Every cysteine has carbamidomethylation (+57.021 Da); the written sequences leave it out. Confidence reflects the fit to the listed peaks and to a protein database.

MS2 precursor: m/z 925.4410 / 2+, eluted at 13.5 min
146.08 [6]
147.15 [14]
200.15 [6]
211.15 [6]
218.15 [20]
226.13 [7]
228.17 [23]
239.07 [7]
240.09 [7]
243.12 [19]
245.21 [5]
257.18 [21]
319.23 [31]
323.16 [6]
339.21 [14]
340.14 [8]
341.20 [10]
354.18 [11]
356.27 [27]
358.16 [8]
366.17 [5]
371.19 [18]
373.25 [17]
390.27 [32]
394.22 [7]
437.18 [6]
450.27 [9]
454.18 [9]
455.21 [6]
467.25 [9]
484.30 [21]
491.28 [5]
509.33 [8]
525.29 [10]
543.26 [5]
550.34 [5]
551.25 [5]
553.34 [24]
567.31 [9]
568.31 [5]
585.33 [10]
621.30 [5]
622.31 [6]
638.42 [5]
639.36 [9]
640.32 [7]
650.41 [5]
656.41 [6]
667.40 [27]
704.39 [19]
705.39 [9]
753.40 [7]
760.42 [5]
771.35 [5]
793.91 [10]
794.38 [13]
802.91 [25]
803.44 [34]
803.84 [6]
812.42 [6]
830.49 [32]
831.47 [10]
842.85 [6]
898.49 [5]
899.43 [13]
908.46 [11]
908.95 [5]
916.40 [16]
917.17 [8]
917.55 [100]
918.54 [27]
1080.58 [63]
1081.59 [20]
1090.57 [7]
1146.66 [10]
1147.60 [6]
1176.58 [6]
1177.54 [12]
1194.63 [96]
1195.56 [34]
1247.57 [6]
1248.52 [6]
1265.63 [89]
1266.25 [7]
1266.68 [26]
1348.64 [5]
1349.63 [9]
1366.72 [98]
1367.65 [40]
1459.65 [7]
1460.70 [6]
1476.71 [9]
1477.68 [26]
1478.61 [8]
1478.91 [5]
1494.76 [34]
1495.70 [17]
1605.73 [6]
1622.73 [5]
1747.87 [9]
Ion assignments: 147.15 = y1 +K, 218.15 = y2 +A, 319.23 = y3 +T, 390.27 = y4 +A, 553.34 = y5 +Y, 667.40 = y6 +N, 830.49 = y7 +Y, 917.55 = y8 +S, 1080.58 = y9 +Y, 1194.63 = y10 +N, 1265.63 = y11 +A, 1366.72 = y12 +T, 1494.76 = y13 +Q, 1622.73 = y14 +Q, 228.17 = b2 +IN, 356.27 = b3 +Q, 484.30 = b4 +Q, 585.33 = b5 +T, 656.41 = b6 +A, 1460.70 = b12, 373.25 = y4-NH3, 650.41 = y6-NH3, 812.42 = y7-H2O, 899.43 = y8-H2O, 450.27 = y8-H2O 2+, 1176.58 = y10-H2O, 1177.54 = y10-NH3, 1247.57 = y11-H2O, 1248.52 = y11-NH3, 1348.64 = y12-H2O, 1349.63 = y12-NH3, 1476.71 = y13-H2O, 1477.68 = y13-NH3, 1605.73 = y14-NH3, 802.91 = y14-H2O 2+, 211.15 = b2-NH3, 339.21 = b3-NH3, 467.25 = b4-NH3, 567.31 = b5-H2O, 638.42 = b6-H2O, 639.36 = b6-NH3, 753.40 = b7-NH3, 831.47 = y7 iso1, 918.54 = y8 iso1, 1081.59 = y9 iso1, 1195.56 = y10 iso1, 1367.65 = y12 iso1, 1478.61 = y13-NH3 iso1, 1495.70 = y13 iso1
Hits:
* INQQTANYSYNYATAK [99%]
Modifications: none
Elemental formula: C81H120N22O28
Calculated mass: 1848.8642 Da
Explained intensity: 71%
Order not fixed by the main ion series: I1-N2

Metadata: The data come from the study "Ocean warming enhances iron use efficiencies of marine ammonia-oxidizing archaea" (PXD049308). Sample from Nitrosopumilus maritimus SCM1. Sample conditions: strain: SCM1; material: whole cells; medium: trace metal clean medium with 1 mM ammonia. Peptides were produced with trypsin as the protease. Acquisition instrument: Orbitrap Fusion. MS2 resolution: low (0.5 m/z tolerance).